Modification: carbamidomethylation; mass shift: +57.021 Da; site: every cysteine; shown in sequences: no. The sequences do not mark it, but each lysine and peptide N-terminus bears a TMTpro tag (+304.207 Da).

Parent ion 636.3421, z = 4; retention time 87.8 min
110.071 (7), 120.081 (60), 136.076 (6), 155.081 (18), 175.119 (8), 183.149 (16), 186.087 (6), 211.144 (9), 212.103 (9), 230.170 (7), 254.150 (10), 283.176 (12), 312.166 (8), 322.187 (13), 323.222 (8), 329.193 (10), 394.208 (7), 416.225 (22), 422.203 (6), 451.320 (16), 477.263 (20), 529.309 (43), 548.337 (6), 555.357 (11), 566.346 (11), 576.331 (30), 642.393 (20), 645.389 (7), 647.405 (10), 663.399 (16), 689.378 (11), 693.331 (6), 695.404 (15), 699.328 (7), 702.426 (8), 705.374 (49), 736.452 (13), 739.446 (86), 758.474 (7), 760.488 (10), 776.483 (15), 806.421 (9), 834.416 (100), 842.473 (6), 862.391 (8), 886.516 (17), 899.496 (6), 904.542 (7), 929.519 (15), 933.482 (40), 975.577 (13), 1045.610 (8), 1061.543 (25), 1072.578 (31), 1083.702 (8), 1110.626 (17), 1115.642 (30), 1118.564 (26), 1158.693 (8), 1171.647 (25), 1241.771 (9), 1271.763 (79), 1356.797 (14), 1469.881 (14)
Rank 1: GDVEEVQGPGVVGEFPIISPGR
Confidence in the match: 99%
Alternatives: n/a
Modified residues: only the fixed ones | Elemental formula: C107[13C]7H181N27[15N]2O36 | Theoretical neutral mass: 2541.3400 Da | Precursor error: -0.3 ppm | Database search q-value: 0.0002 | Residues whose order the peaks leave open: G1-D2, P9-V11, G13-E14, P20-G21
Peak assignments: b5 834.42, y7 739.45, F immonium 120.08, b4 705.37, y5 529.31, b6 933.48, y10 1072.58, b3 576.33, b8 1118.56, y11 1171.65, b7 1061.54, y4 416.23, y6 642.39, b2 477.26, int(GP) 155.08, y8 886.52, int(PI-CO) 183.15, int(PGV) 254.15, y3 329.19, int(PI) 211.14, int(GPG) 212.10, a5 806.42, y1 175.12, y3-NH3 312.17, a3 548.34, int(QG) 186.09
Further peaks fit a co-eluting peptide: AATFFGCIGIDK, charge 3, m/z 636.69; its peaks: y1 451.32, y2 566.35, b4 695.40, y4 736.45, b5 842.47, b6 899.50

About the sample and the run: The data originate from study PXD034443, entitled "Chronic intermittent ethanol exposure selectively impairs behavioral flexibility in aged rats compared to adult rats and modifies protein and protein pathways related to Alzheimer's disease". The sample was taken from Rattus norvegicus. Experimental condition: material: hippocampus; time: young adult (8 weeks old at start); tmt mix: ethanol gavage and water gavage rats; fraction: 17. The proteins were cleaved with trypsin. The measurements were made on Q Exactive HF.